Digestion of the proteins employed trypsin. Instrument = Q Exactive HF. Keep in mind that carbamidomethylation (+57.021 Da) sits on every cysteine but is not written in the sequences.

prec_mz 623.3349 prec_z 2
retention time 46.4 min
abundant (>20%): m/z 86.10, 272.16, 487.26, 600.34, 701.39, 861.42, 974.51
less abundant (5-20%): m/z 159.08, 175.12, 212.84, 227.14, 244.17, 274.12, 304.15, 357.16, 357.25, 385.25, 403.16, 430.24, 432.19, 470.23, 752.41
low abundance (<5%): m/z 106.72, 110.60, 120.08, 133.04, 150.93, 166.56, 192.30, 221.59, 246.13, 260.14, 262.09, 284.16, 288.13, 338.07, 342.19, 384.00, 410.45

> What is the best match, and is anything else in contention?
TGIICTIGPASR
How sure: high

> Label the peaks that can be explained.
- 86.10: imm(L/I)
- 861.42: y8
- 487.26: y5
- 272.16: b3
- 701.39: y7
- 974.51: y9
- 600.34: y6
- 430.24: y4
- 175.12: y1
- 159.08: b2
- 470.23: y5-NH3
- 432.19: internal CTIG
- 274.12: internal IC
- 244.17: a3
- 357.25: a4
- 385.25: b4
- 133.04: imm(C(cam))
- 262.09: internal CT
- 246.13: internal IC-CO